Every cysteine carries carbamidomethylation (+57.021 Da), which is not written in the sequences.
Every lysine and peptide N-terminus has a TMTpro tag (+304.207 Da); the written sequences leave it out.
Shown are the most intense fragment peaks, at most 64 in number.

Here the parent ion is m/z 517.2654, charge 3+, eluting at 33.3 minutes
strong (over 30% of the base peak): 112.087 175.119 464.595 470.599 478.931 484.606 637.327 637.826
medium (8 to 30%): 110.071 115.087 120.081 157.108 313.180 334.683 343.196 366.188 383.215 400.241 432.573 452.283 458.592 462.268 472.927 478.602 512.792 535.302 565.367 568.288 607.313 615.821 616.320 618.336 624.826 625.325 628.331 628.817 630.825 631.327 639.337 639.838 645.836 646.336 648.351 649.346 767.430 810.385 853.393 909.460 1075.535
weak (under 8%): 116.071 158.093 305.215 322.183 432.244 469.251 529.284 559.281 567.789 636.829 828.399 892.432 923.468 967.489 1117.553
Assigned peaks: 175.12 is y1 +R; 452.28 is b1 +F; 565.37 is b2 +I; 767.43 is b4 +SD; 462.27 is b5++ +R; 157.11 is y1-H2O; 158.09 is y1-NH3; 400.24 is y3-H3PO4; 529.28 is y4-H3PO4; 343.20 is y5-H3PO4++; 484.61 is precursor-H3PO4+++; 112.09 is imm. R-NH3; 120.08 is imm. F; 305.22 is cleaved tag
Proposed sequence: FISDRES(ph)RR
Estimated probability: 99%
Chemical formula: C56[13C]7H106N19[15N]2O22P
Calculated mass: 1548.7734 Da
Share of listed intensity explained: 29%
Cleavages seen: 5 of 8
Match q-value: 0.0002
Protein match: Sodium-coupled neutral amino acid symporter 1 (SLC38A1, Q9H2H9)
Position in protein: 43-51
Organism: Homo sapiens
Precursor neutral mass: 1548.774 Da
Residues the ladder does not order: S3-D4, E6-R8

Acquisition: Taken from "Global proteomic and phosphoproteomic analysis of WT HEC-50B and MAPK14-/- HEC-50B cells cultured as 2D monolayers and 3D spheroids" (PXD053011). The biological source of the sample is Homo sapiens. For digestion, trypsin was used. Instrument and fragmentation method: Orbitrap Exploris 480, HCD.